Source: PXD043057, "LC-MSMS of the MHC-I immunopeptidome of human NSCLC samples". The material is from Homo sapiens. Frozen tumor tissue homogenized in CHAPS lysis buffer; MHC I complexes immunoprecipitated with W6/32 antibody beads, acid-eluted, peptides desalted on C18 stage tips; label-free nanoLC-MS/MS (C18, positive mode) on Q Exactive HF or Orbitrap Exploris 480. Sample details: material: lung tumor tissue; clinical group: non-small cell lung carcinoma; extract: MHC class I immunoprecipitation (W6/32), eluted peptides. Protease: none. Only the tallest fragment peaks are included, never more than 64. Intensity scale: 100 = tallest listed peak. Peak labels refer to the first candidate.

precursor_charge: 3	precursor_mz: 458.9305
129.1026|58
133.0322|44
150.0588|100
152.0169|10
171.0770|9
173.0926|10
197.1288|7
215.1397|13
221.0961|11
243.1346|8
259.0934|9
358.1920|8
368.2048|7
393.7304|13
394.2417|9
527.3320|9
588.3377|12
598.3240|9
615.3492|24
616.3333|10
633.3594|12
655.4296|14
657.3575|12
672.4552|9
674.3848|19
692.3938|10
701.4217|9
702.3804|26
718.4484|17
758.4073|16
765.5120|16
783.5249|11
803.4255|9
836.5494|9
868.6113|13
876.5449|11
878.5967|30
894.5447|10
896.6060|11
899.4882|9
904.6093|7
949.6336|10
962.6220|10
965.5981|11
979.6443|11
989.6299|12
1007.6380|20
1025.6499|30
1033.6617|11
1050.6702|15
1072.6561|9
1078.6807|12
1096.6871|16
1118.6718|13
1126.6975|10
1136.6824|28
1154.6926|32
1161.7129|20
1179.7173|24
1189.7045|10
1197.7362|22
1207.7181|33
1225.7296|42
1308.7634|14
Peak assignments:
mz,ion
150.0588,y1 +M
221.0961,y2 +A
243.1346,b2 +EL
527.3320,b4 +RK
655.4296,b5 +K
783.5249,b6 +K
896.6060,b7 +I
1025.6499,b8 +E
1154.6926,b9 +E
1225.7296,b10 +A
765.5120,b6-H2O
878.5967,b7-H2O
1007.6380,b8-H2O
1136.6824,b9-H2O
1207.7181,b10-H2O
215.1397,a2
868.6113,a7
1126.6975,a9
1197.7362,a10
Peptide: ELRKKKIEEAM
Estimated probability: 99%
Modifications: none
Elemental formula: C59H107N17O18S
Monoisotopic mass: 1373.7701 Da
Explained intensity: 42%
Bond coverage: 8 of 10
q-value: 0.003
Protein's organism: Homo sapiens
Observed mass: 1373.770 Da